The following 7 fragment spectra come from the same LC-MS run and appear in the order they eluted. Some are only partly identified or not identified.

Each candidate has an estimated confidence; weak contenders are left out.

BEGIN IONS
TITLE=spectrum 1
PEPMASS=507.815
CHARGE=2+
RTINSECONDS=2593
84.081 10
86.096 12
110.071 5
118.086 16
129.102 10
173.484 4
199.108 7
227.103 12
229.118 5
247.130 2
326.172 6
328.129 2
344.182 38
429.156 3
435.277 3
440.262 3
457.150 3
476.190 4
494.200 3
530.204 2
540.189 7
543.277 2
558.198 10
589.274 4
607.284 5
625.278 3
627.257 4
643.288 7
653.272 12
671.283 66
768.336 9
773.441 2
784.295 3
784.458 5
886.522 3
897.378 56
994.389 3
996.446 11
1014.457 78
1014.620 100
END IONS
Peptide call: KLIKEGDIV
P(correct): 0.75
Alternative assignments: KINSILDIV, probability 0.05
Annotated peaks (top candidate):
- immonium K-17, 84.081
- immonium L/I, 86.096
- y1, 118.086
- b8-18^2, 440.262
- y7, 773.441
- b7, 784.458
- y8, 886.522
- parent, 1014.620

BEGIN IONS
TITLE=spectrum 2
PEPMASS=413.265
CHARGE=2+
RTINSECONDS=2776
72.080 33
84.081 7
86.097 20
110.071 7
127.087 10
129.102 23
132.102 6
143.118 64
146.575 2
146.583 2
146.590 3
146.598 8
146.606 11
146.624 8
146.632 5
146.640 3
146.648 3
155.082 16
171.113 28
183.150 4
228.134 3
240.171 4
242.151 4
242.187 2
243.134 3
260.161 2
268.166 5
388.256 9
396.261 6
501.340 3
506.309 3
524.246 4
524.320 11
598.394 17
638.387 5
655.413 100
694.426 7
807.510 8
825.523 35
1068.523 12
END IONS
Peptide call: AVGPIKQL
P(correct): 0.98
Annotated peaks:
- immonium V, 72.080
- immonium K-17, 84.081
- immonium L/I, 86.097
- internal GP-28, 127.087
- y1, 132.102
- a2, 143.118
- internal GP, 155.082
- b2, 171.113
- b3, 228.134
- y2-18, 242.151
- internal IK, 242.187
- y2-17, 243.134
- y2, 260.161
- internal GPI, 268.166
- y3, 388.256
- internal GPIK, 396.261
- y4, 501.340
- y5, 598.394
- y6-17, 638.387
- y6, 655.413
- b7, 694.426
- parent, 825.523

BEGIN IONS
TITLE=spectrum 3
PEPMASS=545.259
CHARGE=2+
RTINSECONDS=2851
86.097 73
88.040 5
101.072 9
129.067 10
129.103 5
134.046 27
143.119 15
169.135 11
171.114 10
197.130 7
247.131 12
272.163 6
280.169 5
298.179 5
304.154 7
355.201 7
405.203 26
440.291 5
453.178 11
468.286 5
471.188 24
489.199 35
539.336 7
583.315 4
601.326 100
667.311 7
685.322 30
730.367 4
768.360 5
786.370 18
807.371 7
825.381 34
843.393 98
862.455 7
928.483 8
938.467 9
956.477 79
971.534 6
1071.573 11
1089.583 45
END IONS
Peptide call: unknown

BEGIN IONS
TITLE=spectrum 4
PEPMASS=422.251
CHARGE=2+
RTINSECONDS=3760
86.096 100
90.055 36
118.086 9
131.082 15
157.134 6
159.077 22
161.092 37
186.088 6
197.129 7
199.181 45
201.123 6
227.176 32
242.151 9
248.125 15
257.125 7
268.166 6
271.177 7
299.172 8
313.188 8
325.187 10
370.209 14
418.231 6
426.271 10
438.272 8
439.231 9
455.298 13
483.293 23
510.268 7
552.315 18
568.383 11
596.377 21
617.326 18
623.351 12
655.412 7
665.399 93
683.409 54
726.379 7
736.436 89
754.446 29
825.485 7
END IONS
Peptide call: LLAGAGLSAA
P(correct): 0.80
Alternative assignments: GALALGLSAA, probability 0.15
Annotated peaks (top candidate):
- immonium L/I, 86.096
- y1, 90.055
- internal SA-28, 131.082
- internal SA, 159.077
- y2, 161.092
- internal GAG, 186.088
- a2, 199.181
- internal LS, 201.123
- b2, 227.176
- internal LAG, 242.151
- y3, 248.125
- internal AGAG, 257.125
- internal GAGL, 299.172
- internal LAGA, 313.188
- y5, 418.231
- b5, 426.271
- a6, 455.298
- b6, 483.293
- a7, 568.383
- b7, 596.377
- y8, 617.326
- a8, 655.412
- b8-18, 665.399
- b8, 683.409
- b9-18, 736.436
- b9, 754.446

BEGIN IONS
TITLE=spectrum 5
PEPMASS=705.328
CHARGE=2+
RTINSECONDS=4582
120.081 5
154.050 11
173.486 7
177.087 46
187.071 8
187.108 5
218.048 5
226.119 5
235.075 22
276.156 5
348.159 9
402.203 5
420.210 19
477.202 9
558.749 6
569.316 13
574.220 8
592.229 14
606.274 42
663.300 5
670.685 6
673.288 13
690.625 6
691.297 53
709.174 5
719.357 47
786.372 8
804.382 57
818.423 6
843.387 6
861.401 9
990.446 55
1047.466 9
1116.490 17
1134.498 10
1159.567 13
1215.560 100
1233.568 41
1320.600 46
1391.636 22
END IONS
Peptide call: SM[+15.9949]IEDVLGEGSVSA
P(correct): 0.99
Annotated peaks:
- y2, 177.087
- internal GE, 187.071
- internal SV, 187.108
- b2, 235.075
- y3, 276.156
- b3, 348.159
- y5-18, 402.203
- y5, 420.210
- b4, 477.202
- b5-18, 574.220
- b5, 592.229
- y7, 606.274
- a6, 663.300
- b6-18, 673.288
- b6, 691.297
- y8, 719.357
- b7-18, 786.372
- b7, 804.382
- y9, 818.423
- b8-18, 843.387
- b8, 861.401
- b9, 990.446
- b10, 1047.466
- b11-18, 1116.490
- b11, 1134.498
- b12-18, 1215.560
- b12, 1233.568
- b13, 1320.600

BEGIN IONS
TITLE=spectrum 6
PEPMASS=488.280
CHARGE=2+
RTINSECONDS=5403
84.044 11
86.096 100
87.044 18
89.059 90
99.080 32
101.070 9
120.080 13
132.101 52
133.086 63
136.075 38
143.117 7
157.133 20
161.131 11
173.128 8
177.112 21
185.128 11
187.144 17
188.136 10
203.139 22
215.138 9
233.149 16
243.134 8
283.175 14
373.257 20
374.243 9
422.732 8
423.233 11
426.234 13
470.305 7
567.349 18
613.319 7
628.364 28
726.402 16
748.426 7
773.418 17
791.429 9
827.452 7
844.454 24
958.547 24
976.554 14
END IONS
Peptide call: LAYKAPEAL
P(correct): 0.55
Alternative assignments: ALYPSLQAL, probability 0.15
Annotated peaks (top candidate):
- immonium E-18, 84.044
- immonium L/I, 86.096
- y1, 132.101
- immonium Y, 136.075
- a2, 157.133
- b2, 185.128
- y2, 203.139
- b8^2, 422.732
- internal KAPE, 426.234
- y6, 628.364
- b7, 773.418
- y7, 791.429
- b8, 844.454

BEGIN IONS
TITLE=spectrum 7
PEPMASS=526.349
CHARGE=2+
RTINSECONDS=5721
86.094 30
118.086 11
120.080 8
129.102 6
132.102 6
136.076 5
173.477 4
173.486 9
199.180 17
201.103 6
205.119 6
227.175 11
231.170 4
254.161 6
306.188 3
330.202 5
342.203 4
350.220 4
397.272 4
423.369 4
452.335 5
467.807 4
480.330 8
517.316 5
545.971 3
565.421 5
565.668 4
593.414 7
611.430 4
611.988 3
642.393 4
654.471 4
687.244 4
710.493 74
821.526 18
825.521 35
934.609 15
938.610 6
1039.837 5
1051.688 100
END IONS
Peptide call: LLDPLLRIV
P(correct): 0.90
Annotated peaks:
- y1, 118.086
- a2, 199.180
- b2, 227.175
- y2, 231.170
- b3, 342.203
- b8^2, 467.807
- internal PLLR, 480.330
- internal PLLRI, 593.414
- y6, 710.493
- b7, 821.526
- y7, 825.521
- b8, 934.609
- y8, 938.610
- parent, 1051.688

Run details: Sample origin: Homo sapiens. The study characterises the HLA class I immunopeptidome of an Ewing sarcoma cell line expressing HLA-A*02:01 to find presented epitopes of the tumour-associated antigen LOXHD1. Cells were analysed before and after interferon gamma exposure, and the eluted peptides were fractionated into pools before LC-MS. Sample details: run type: fraction series; strain: SK-N-MC expressing HLA-A*02:01; material: cells; health: Ewing sarcoma; treatment: untreated; extract: HLA class I peptides (bb7.2 immunoprecipitation); fraction: 7. Enzyme field: none; sample not digested. Instrument | Orbitrap Fusion.